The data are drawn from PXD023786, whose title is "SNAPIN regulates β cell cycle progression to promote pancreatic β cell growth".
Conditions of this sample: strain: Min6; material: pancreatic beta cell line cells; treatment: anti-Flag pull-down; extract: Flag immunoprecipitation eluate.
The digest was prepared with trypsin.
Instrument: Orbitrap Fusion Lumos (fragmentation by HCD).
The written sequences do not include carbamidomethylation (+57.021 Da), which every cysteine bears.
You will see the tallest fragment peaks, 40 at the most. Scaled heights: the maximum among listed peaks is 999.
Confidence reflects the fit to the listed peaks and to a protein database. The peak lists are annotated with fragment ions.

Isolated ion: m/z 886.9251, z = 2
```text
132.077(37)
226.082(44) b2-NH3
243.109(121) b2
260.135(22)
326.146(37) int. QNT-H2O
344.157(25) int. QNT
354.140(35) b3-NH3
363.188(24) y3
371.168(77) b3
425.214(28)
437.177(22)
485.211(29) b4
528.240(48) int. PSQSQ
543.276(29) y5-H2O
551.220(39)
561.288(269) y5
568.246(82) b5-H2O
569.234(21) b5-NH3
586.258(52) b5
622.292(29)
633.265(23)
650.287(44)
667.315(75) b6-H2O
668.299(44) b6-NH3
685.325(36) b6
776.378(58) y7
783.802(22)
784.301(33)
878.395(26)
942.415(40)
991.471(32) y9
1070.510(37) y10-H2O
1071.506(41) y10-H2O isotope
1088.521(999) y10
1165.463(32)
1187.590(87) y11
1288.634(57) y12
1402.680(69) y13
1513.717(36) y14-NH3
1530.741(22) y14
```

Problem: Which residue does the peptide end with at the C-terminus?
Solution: Lysine (K)

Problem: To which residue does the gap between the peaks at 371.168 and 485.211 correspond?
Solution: The residue mass of asparagine (N) is 114.043, which matches the gap of 114.043.

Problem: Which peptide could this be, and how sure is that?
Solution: NQQNTVPSQSQPTTDK
Chance of being right: 0.99
Also possible: none close

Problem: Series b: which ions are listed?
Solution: b2, b3, b4, b5 and b6.

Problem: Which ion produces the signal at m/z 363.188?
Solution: The signal at m/z 363.188 corresponds to y3, namely the last 3 residues (TDK), charge 1+.